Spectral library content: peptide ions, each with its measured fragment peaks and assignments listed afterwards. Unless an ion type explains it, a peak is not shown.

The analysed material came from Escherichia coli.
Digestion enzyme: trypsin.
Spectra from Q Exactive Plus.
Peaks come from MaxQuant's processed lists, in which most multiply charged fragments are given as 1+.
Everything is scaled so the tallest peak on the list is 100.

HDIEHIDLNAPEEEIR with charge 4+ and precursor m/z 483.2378
102.06 10 imm E
110.07 14 imm H
175.12 11 y1
227.10 5 int(PE)
288.20 14 y2
316.64 7 b5++
377.69 6 y6-H2O++
487.24 13 b8++
546.29 31 y4
632.28 10 b5
657.32 6 y5-H2O
675.33 43 y5
772.38 62 y6
860.39 100 b7
1087.52 96 b9
1158.55 56 b10
Posterior probability: 0.99

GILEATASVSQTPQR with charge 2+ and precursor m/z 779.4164
171.11 23 b2
175.12 13 y1
243.13 34 int(LE)
284.20 19 b3
400.23 14 y3
501.28 24 y4
716.37 85 y6
902.47 100 y8
973.50 59 y9
1074.54 95 y10
1145.59 34 y11
Posterior probability: 0.99